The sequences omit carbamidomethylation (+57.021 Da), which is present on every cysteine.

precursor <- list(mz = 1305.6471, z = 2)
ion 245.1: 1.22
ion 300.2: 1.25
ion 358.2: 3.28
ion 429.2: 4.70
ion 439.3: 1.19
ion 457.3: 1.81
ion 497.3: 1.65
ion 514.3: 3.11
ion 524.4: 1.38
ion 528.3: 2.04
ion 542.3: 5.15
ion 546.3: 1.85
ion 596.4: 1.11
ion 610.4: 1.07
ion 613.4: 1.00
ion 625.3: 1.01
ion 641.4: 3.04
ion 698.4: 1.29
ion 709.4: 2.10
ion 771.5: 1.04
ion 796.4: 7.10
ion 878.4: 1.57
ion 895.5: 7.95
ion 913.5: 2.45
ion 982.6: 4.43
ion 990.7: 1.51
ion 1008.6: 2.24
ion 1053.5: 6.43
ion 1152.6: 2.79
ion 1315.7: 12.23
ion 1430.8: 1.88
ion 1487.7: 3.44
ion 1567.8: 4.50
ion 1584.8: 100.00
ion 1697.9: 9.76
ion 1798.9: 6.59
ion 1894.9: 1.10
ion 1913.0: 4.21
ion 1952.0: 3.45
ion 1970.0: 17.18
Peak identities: y4 (546.3); y5 (709.4); y6 (796.4); y8 (982.6); y9 (1053.5); y10 (1152.6); y11 (1315.7); y13 (1487.7); y14 (1584.8); y15 (1697.9); y16 (1798.9); y17 (1913.0); y18 (1970.0); b3 (300.2); b4 (429.2); b5 (542.3); b6 (641.4); b7 (698.4); b9 (913.5); y4-H2O (528.3); y7-NH3 (878.4); y14-NH3 (1567.8); y18-H2O (1952.0); b5-H2O (524.4); b10-H2O (1008.6); a5 (514.3); a6 (613.4)
Sequence: ALDELVGNTIPGDYVASVSYWNAR (confidence 99%)
Mods: none | Molecular formula: C117H176N30O38 | Precursor error: +1.3 ppm | Cleavages seen: 16 of 23 | Observed mass: 2609.280 Da | Residues the ladder does not order: A1-D3, G12-D13, S17-V18, W21-R24

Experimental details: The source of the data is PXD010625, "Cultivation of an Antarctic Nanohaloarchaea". Sample conditions: run type: fraction series; organism: Candidatus Nanohaloarchaeum antarcticus with Halorubrum lacusprofundi (enrichment co-culture); material: cells (whole cell protein extract); extract: SDS-PAGE gel slice, in-gel trypsin digest; fraction: gel slice below 52 kDa. Peptides were produced with trypsin as the protease. Mass spectrometer: Orbitrap Fusion Lumos. The fragment scans are low resolution (about ±0.5 m/z).